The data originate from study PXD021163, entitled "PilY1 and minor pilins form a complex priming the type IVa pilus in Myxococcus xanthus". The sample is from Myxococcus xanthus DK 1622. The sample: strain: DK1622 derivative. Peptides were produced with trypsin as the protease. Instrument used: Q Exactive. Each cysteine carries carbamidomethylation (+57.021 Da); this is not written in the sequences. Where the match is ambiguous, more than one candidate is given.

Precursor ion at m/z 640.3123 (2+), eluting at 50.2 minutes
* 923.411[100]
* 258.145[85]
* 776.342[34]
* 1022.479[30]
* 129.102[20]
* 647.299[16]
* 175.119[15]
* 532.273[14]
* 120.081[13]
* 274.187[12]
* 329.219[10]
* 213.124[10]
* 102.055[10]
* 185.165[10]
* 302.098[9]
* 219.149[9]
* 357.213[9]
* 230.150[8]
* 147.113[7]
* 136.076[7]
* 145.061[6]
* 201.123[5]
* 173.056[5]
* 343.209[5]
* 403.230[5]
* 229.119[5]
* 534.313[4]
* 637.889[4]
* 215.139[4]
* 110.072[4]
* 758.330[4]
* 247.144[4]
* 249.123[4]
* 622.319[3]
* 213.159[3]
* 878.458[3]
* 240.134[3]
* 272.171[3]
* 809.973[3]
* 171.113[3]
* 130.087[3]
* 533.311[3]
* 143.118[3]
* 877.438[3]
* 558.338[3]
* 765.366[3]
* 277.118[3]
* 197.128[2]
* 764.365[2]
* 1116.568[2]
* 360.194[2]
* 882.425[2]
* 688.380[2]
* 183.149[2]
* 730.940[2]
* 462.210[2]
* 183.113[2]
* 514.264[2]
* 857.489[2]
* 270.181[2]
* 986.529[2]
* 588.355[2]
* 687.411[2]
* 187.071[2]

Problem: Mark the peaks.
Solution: 923.411: y(7) | 258.145: b(3) | 776.342: y(6) | 1022.479: y(8) | 647.299: y(5) | 175.119: y(1) | 532.273: y(4) | 120.081: F immonium | 274.187: y(2) | 329.219: a(4) | 102.055: E immonium | 185.165: LV-CO internal | 219.149: VF-CO internal | 357.213: b(4) | 230.150: a(3) | 145.061: b(2) | 201.123: EV-CO internal | 403.230: y(3) | 229.119: EV internal | 758.330: y(6)-H2O | 247.144: VF internal | 249.123: FE-CO internal | 213.159: LV internal | 240.134: b(3)-H2O | 171.113: GL internal | 143.118: GL-CO internal | 277.118: FE internal | 462.210: y(7)^2+ | 514.264: y(4)-H2O | 270.181: GLV internal

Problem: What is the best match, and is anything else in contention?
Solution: SGLVFEDEEVR [secure]

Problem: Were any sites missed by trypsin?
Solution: Zero missed sites.

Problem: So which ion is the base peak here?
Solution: The identity of the m/z 923.411 peak is y(7): the last 7 residues (FEDEEVR), charge 1+.

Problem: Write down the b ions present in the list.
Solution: b2, b3 and b4.